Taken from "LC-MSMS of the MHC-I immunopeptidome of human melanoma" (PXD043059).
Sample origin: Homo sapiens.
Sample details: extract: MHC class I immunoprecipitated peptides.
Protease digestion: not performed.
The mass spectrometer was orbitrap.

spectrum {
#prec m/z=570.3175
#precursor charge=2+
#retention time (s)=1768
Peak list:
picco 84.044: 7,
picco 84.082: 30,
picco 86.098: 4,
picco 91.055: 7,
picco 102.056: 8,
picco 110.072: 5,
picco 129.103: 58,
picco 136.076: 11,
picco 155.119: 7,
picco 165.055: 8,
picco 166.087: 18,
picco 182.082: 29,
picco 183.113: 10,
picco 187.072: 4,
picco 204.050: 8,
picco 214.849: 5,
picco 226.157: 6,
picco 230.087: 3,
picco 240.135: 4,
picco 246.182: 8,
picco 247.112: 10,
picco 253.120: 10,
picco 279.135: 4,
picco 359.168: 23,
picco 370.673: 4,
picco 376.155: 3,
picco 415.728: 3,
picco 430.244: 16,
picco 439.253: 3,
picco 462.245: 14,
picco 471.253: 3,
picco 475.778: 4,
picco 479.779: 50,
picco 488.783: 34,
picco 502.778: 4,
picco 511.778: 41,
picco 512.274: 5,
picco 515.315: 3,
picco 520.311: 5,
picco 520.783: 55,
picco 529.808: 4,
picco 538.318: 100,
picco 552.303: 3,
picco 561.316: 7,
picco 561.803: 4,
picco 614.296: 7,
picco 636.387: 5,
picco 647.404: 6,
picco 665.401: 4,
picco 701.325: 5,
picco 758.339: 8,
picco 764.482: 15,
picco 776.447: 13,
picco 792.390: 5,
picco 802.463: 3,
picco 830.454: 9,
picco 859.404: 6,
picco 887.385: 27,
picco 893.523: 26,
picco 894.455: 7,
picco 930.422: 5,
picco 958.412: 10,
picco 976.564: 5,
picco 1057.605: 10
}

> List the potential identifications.
  VM[+15.9949]EKRSFKV (confidence 0.99)

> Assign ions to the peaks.
y_2 = 246.18; y_5 = 636.39; y_6 = 764.48; y_7 = 893.52; y_8^2 = 520.78; b_2 = 247.11; b_3 = 376.16; b_7 = 894.46; b_8^2 = 511.78; y_8-CH4SO = 976.56; y_8-CH4SO^2 = 488.78; y_8-NH3^2 = 512.27; b_2-CH4SO = 183.11; b_7-CH4SO = 830.45; b_8-H2O^2 = 502.78; precursor-CH4SO^2 = 538.32; precursor-H2O^2 = 561.32; precursor-NH3^2 = 561.80; immonium E-H2O = 84.04; immonium K-NH3 = 84.08; immonium E = 102.06

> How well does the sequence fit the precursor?
+3.1 ppm, based on a calculated m/z of 570.3157.

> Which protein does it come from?
Abasic site processing protein HMCES (HMCES, Q96FZ2), residues 102 to 110.